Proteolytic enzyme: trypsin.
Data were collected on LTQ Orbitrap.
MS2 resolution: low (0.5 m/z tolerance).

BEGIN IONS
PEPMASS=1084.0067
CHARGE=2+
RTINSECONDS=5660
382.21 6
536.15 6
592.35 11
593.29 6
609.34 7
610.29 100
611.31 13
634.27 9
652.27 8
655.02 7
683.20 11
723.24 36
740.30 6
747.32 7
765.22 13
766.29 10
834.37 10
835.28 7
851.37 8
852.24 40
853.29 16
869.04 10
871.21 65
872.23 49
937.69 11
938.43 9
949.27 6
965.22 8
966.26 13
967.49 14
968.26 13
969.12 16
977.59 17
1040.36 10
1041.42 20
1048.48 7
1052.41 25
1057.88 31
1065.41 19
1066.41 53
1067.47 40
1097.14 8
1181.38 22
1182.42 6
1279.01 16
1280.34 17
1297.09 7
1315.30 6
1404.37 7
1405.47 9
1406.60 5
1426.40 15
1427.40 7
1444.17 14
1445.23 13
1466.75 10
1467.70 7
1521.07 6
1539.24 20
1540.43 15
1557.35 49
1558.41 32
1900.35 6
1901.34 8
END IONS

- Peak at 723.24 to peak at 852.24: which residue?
  The spacing comes out at 129.00. That corresponds to glutamate (E), residue mass 129.04.

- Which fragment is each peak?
  382.21  y3 +DNK(+6)
610.29  y5 +PM
723.24  y6 +L
852.24  y7 +E
965.22  y8 +I
1052.41  y9 +S
1181.38  y10 +E
1280.34  y11 +V
1466.75  y13 +GE
937.69  y17^2+
1315.30  b12
1557.35  b14 +EL
834.37  y7-H2O
536.15  b5-H2O
683.20  b6-H2O
740.30  b7-H2O
869.04  b8-H2O
1097.14  b10-H2O
1426.40  b13-H2O
611.31  y5 iso1
853.29  y7 iso1
1182.42  y10 iso1
1427.40  b13-H2O iso1
1467.70  y13 iso1
1558.41  b14 iso1

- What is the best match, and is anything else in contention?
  {"EYFGGFGEVESIELPMDNK(+6)": "99%"}

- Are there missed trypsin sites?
  Missed sites: 0.

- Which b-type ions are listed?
  b12 and b14.

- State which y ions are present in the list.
  y3, y5, y6, y7, y8, y9, y10, y11, y13 and y17.